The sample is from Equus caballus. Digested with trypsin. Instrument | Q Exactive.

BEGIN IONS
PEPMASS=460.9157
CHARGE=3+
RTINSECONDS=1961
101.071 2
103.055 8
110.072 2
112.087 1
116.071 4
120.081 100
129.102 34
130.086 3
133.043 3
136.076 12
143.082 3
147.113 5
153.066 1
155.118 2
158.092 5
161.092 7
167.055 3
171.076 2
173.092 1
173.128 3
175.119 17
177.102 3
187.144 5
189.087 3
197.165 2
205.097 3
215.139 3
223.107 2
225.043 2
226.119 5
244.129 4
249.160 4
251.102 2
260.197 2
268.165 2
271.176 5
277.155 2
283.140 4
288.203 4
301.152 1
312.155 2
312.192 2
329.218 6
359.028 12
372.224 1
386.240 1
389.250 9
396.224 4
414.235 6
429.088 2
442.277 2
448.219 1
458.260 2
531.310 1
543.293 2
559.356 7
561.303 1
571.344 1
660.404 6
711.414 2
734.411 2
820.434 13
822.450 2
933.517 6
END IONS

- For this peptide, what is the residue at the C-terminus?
  R, that is, arginine.

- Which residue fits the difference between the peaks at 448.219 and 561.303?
  gap=113.084; residue=leucine or isoleucine (L/I); residue mass=113.084

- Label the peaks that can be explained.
  y1 +R	175.12
y2 +L	288.20
y3 +T	389.25
y5 +VA	559.36
y6 +T	660.40
y7 +C(cam)	820.43
y8 +L	933.52
y9^2 +K	531.31
b2 +FG	205.10
b4 +DK	448.22
b5 +L	561.30
y1-NH3	158.09
y2-NH3	271.18
y3-NH3	372.22
y4-H2O	442.28
y8-H2O^2	458.26
b5-H2O	543.29
a2	177.10
internal-AT	173.09
internal-TL-CO	187.14
internal-TL	215.14
internal-DK	244.13
internal-GDK	301.15
internal-GDKL	414.24
immonium R-NH3	112.09
immonium F	120.08
immonium C(cam)	133.04

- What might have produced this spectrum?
  * FGDKLC(cam)TVATLR 0.99

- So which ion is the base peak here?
  At m/z 120.081 the ion is immonium F, which denotes the immonium ion of phenylalanine.

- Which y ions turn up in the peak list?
  y1, y2, y3, y5, y6, y7, y8 and y9.

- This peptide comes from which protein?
  Albumin (ALB, P35747), residues 94 to 105 (other genes whose proteins hold it: 1).